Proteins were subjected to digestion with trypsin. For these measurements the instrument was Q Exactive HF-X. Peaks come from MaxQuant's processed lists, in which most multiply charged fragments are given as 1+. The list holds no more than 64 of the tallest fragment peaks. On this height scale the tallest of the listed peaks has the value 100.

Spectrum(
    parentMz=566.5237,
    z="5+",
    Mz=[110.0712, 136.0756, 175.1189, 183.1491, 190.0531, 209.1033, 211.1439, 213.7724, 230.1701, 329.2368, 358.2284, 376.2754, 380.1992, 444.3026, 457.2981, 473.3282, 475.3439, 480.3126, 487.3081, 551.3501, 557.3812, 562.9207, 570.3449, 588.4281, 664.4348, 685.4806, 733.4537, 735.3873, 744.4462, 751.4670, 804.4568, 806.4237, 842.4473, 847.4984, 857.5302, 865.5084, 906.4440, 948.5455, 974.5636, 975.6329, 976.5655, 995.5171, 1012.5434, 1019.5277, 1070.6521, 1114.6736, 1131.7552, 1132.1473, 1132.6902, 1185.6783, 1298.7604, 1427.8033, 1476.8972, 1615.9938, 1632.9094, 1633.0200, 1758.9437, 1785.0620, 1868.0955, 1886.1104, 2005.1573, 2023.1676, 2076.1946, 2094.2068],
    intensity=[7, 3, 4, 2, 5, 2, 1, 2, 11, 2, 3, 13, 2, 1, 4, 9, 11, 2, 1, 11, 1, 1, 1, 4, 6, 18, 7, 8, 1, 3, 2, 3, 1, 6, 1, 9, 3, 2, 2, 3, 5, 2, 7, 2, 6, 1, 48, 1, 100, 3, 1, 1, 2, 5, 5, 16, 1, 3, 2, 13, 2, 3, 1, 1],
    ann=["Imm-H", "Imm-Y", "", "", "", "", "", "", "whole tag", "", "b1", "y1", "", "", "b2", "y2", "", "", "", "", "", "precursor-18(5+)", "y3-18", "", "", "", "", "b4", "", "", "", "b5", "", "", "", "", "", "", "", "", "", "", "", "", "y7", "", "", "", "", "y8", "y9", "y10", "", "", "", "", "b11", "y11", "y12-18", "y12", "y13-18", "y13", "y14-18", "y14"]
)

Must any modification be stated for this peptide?
The answer is yes: a TMT 6/10/11-plex tag on the N-terminus, a TMT 6/10/11-plex tag on K8 and a TMT 6/10/11-plex tag on K18.

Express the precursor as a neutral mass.
Applying (m/z − 1.00728) × 5 yields 2827.582 Da.

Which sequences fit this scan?
(tmt)-QVYDAHTK(tmt)EIDLVNRDPK(tmt) (secure, 99%)